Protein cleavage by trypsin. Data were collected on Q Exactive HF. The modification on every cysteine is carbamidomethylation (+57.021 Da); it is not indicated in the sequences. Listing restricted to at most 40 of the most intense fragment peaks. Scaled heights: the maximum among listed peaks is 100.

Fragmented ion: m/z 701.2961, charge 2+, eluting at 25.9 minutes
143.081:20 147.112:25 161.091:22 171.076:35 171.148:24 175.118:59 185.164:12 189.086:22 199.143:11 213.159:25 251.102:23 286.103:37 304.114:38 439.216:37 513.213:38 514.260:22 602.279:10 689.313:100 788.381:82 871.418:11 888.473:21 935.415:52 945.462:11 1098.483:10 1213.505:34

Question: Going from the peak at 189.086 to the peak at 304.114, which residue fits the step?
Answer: The distance between the peaks is 115.028, which fits the residue mass of aspartate (D), 115.027.

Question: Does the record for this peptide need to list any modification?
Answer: Yes, specifically oxidation on M5.

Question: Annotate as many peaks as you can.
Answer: {"y1+ +K": 147.112, "y3+ +YE": 439.216, "y4+ +Y": 602.279, "y5+ +S": 689.313, "y6+ +V": 788.381, "y7+ +M[Oxidation]": 935.415, "y8+ +Y": 1098.483, "y9+ +D": 1213.505, "b2+ +ST": 189.086, "b3+ +D": 304.114, "y7-CH4SO+": 871.418, "b2-H2O+": 171.076, "b3-H2O+": 286.103, "a2+": 161.091, "internal-SY": 251.102}

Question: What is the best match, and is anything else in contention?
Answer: STDYM[Oxidation]VSYYEK - 99%

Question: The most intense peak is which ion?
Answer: m/z 689.313, ion y5+, the last 5 residues (SYYEK), charge 1+.